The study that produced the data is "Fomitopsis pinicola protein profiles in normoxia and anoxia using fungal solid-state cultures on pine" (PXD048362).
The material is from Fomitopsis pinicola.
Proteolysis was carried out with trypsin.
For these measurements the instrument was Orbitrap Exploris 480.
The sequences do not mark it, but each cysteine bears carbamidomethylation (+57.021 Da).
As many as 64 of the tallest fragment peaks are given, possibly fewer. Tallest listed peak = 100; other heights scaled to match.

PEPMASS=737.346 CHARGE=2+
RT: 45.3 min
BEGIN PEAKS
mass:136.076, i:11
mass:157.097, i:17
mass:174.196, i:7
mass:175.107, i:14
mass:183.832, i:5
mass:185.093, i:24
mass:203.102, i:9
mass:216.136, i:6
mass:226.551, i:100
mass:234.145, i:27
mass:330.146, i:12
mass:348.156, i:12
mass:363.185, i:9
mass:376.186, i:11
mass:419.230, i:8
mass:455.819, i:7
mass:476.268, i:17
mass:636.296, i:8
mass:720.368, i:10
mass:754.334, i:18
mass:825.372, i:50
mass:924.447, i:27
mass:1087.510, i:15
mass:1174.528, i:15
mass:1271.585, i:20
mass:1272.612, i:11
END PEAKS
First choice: TTPSYVAFSSEER
Est. probability: 99%
PTMs: none; Elemental formula: C64H96N16O24; Calculated monoisotopic mass: 1472.6783 Da; Explained intensity: 50%; Backbone bonds with an ion: 6 of 12; Protein: non-chaperonin molecular chaperone ATPase (FOMPIDRAFT_1021055, S8ENZ4); Location: 41-53; Order not shown by the fragments: F8-R13
Fragment assignments: immonium Y 136.076, a2 175.107, b2-H2O 185.093, b2 203.102, PSY-H2O internal 330.146, PSY internal 348.156, y11^2+ 636.296, y6 754.334, y7 825.372, y8 924.447, y9 1087.510, y10 1174.528, y11 1271.585